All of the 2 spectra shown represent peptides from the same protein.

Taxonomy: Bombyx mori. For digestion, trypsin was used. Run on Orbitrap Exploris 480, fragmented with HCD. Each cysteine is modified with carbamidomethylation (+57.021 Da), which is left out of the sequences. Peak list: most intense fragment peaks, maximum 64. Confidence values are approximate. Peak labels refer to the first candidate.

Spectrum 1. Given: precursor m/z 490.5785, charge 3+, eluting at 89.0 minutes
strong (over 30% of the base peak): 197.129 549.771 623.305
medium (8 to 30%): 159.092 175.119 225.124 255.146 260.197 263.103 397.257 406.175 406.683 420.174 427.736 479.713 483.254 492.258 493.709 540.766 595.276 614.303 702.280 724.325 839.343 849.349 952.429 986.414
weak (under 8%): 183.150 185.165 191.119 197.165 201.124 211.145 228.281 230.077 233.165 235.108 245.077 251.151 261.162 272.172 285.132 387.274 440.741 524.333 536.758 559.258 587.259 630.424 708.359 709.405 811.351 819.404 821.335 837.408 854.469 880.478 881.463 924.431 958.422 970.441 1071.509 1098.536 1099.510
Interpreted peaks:
- y2 +IK, 260.197
- y3 +H, 397.257
- y6 +WRD, 854.469
- y6(2+), 427.736
- y7(2+) +E, 492.258
- y8 +D, 1098.536
- y8(2+), 549.771
- y9(2+) +F, 623.305
- b2 +[-17.0265]-QL, 225.124
- y7-H2O(2+), 483.254
- y8-H2O(2+), 540.766
- y9-H2O(2+), 614.303
- a2, 197.129
- internal LF-CO, 233.165
- internal FD-CO, 235.108
- internal DE, 245.077
- internal HI, 251.151
- internal LF, 261.162
- internal FD, 263.103
- internal DEWR, 587.259
- internal WRDH, 595.276
- immonium W, 159.092
Call: [-17.0265]-QLFDEWRDHIK
Estimated probability: 99%

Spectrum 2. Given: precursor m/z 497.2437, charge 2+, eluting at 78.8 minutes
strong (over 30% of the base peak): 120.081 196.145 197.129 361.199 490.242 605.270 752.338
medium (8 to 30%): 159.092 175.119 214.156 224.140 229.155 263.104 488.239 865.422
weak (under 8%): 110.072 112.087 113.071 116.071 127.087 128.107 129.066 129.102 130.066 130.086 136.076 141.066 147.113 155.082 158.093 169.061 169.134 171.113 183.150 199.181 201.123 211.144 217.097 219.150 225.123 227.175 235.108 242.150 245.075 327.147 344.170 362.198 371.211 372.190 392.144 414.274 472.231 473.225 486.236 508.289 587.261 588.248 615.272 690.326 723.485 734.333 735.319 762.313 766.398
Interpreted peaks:
- y1 +R, 175.119
- y2 +W, 361.199
- y3 +E, 490.242
- y4 +D, 605.270
- y5 +F, 752.338
- y6 +L, 865.422
- b2 +QL, 242.150
- y1-NH3, 158.093
- y2-NH3, 344.170
- y3-H2O, 472.231
- y4-H2O, 587.261
- y4-NH3, 588.248
- y5-H2O, 734.333
- y5-NH3, 735.319
- b2-H2O, 224.140
- b2-NH3, 225.123
- b3-H2O, 371.211
- b3-NH3, 372.190
- b4-H2O, 486.236
- a2, 214.156
- p-H2O(2+), 488.239
- internal FD-CO, 235.108
- internal DE, 245.075
- internal FD, 263.104
- internal FDE, 392.144
- immonium R-NH3, 112.087
- immonium F, 120.081
- immonium W, 159.092
Call: QLFDEWR
Estimated probability: 99%

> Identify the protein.
Aspartate aminotransferase (A0A8R1WID8).

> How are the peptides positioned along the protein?
QLFDEWR (308-314), QLFDEWRDHIK (308-318).

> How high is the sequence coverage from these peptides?
11 of the 415 residues, or 3%.